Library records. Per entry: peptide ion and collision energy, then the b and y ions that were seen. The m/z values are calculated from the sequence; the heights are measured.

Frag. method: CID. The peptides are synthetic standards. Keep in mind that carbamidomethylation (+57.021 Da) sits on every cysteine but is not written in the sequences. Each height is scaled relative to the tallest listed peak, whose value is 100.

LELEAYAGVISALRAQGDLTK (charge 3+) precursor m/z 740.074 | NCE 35
243.1339; 17 b(2)
248.1605; 1 y(2)
331.1794; 1 y(6)²⁺
356.2180; 6 b(3)
361.2445; 3 y(3)
366.6980; 1 y(7)²⁺
476.2715; 3 y(4)
485.2606; 6 b(4)
501.2906; 1 y(9)²⁺
533.2930; 3 y(5)
536.8091; 10 y(10)²⁺
556.2977; 5 b(5)
580.3251; 5 y(11)²⁺
661.3515; 4 y(6)
686.4014; 6 y(13)²⁺
714.9121; 38 y(14)²⁺
719.3610; 14 b(6)
732.3887; 4 y(7)
750.4307; 13 y(15)²⁺
779.4354; 2 b(15)²⁺
790.3981; 8 b(7)
831.9623; 55 y(16)²⁺
847.4196; 3 b(8)
867.4809; 57 y(17)²⁺
932.0021; 67 y(18)²⁺
946.4880; 2 b(9)
988.5442; 100 y(19)²⁺
1001.5738; 2 y(9)
1036.5548; 3 b(20)²⁺
1053.0656; 10 y(20)²⁺
1059.5721; 1 b(10)
1072.6110; 1 y(10)
1146.6041; 2 b(11)
1159.6429; 1 y(11)
1217.6412; 1 b(12)
1272.7271; 1 y(12)
1330.7253; 1 b(13)
1486.8264; 1 b(14)
1557.8635; 1 b(15)

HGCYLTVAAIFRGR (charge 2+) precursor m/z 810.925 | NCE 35
232.1404; 2 y(2)
355.1183; 19 b(3)
388.2415; 6 y(3)
416.1945; 12 b(7)²⁺
445.2720; 6 y(8)²⁺
487.2317; 15 b(9)²⁺
518.1816; 40 b(4)
535.3099; 19 y(4)
552.3378; 8 y(10)²⁺
617.3079; 6 b(11)²⁺
631.2657; 55 b(5)
633.8695; 18 y(11)²⁺
648.3940; 30 y(5)
695.3585; 25 b(12)²⁺
713.8848; 76 y(12)²⁺
719.4311; 49 y(6)
723.8692; 39 b(13)²⁺
742.3956; 68 y(13)²⁺
790.4683; 68 y(7)
831.3818; 21 b(7)
889.5366; 28 y(8)
902.4189; 32 b(8)
973.4560; 100 b(9)
990.5844; 38 y(9)
1086.5400; 55 b(10)
1103.6683; 27 y(10)
1233.6085; 6 b(11)
1266.7317; 6 y(11)
1389.7096; 19 b(12)
1426.7623; 23 y(12)
1446.7311; 13 b(13)
1483.7838; 6 y(13)

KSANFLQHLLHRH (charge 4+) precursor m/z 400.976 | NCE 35
156.0768; 7 y(1)
188.1118; 1 y(4)³⁺
201.1108; 1 b(4)²⁺
216.1343; 1 b(2)
225.1220; 3 y(3)²⁺
225.8065; 1 y(5)³⁺
271.4928; 5 y(6)³⁺
274.6450; 1 b(5)²⁺
281.6641; 2 y(4)²⁺
287.1714; 1 b(3)
312.1779; 5 y(2)
314.1790; 4 y(7)³⁺
331.1870; 4 b(6)²⁺
338.2061; 11 y(5)²⁺
347.1943; 1 b(9)³⁺
351.8737; 13 y(8)³⁺
395.2163; 3 b(7)²⁺
401.2143; 1 b(4)
406.7355; 25 y(6)²⁺
430.5753; 3 b(11)³⁺
438.9108; 6 y(10)³⁺
449.2368; 10 y(3)
470.7648; 100 y(7)²⁺
491.6005; 80 y(12)³⁺
520.2878; 3 b(9)²⁺
527.3069; 59 y(8)²⁺
548.2827; 48 b(5)
562.3209; 7 y(4)
600.8411; 14 y(9)²⁺
645.3593; 2 b(11)²⁺
657.8625; 23 y(10)²⁺
661.3668; 4 b(6)
675.4049; 5 y(5)
693.3811; 1 y(11)²⁺
736.8971; 1 y(12)²⁺
789.4254; 1 b(7)
812.4638; 1 y(6)
926.4843; 1 b(8)

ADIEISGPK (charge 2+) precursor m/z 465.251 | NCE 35
147.1128; 1 y(1)
187.0713; 22 b(2)
194.6132; 1 y(4)²⁺
244.1656; 2 y(2)
251.1552; 1 y(5)²⁺
300.1554; 20 b(3)
301.1870; 28 y(3)
372.2185; 90 y(7)²⁺
388.2191; 23 y(4)
429.1980; 25 b(4)
501.3031; 61 y(5)
542.2820; 13 b(5)
629.3141; 15 b(6)
630.3457; 100 y(6)
686.3356; 2 b(7)
743.4298; 80 y(7)
783.3883; 3 b(8)
858.4567; 4 y(8)

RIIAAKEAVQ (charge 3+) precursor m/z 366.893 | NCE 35
147.0764; 17 y(1)
192.1419; 1 b(3)²⁺
227.6604; 1 b(4)²⁺
246.1448; 2 y(2)
263.1790; 1 b(5)²⁺
270.1924; 2 b(2)
287.6634; 1 y(5)²⁺
317.1819; 1 y(3)
323.1819; 1 y(6)²⁺
327.2265; 1 b(6)²⁺
358.7005; 1 y(7)²⁺
383.2765; 6 b(3)
391.7478; 1 b(7)²⁺
415.2425; 1 y(8)²⁺
427.2664; 10 b(8)²⁺
446.2245; 1 y(4)
454.3136; 4 b(4)
471.7846; 1 y(9)²⁺
476.8005; 100 b(9)²⁺
525.3508; 20 b(5)
574.3195; 1 y(5)
645.3566; 1 y(6)
653.4457; 1 b(6)
716.3937; 1 y(7)
782.4883; 1 b(7)

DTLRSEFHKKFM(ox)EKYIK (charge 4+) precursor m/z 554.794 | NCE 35
184.4566; 1 y(4)³⁺
212.1337; 2 y(3)²⁺
217.0819; 6 b(2)
227.4708; 2 y(5)³⁺
260.1969; 4 y(2)
276.1812; 6 y(4)²⁺
276.4826; 6 y(6)³⁺
287.1532; 1 b(5)²⁺
325.5054; 2 y(7)³⁺
330.1660; 2 b(3)
351.6745; 3 b(6)²⁺
368.2037; 2 y(8)³⁺
372.1928; 4 b(9)³⁺
414.8912; 4 b(10)³⁺
423.2602; 10 y(3)
425.2087; 6 b(7)²⁺
456.5883; 12 y(10)³⁺
463.9140; 4 b(11)³⁺
486.2671; 7 b(4)
487.7544; 12 y(7)²⁺
493.7382; 15 b(8)²⁺
505.6111; 51 y(11)³⁺
548.6253; 22 y(12)³⁺
557.7856; 1 b(9)²⁺
573.2991; 6 b(5)
577.6360; 7 y(13)³⁺
598.6383; 13 b(14)³⁺
615.8494; 18 y(9)²⁺
629.6697; 12 y(14)³⁺
652.9927; 36 b(15)³⁺
667.3644; 23 y(15)³⁺
680.3978; 17 y(5)
684.3788; 40 y(10)²⁺
690.6874; 100 b(16)³⁺
695.3673; 9 b(11)²⁺
702.3417; 51 b(6)
757.9130; 24 y(11)²⁺
822.4343; 2 y(12)²⁺
827.4332; 2 y(6)
833.4063; 6 b(13)²⁺
849.4101; 14 b(7)
897.4538; 6 b(14)²⁺
974.5016; 4 y(7)
978.9855; 2 b(15)²⁺
986.4690; 4 b(8)
1000.5430; 1 y(15)²⁺
1035.5275; 1 b(16)²⁺
1051.0668; 1 y(16)²⁺
1102.5966; 1 y(8)
1114.5640; 1 b(9)
1230.6915; 1 y(9)
1389.7274; 1 b(11)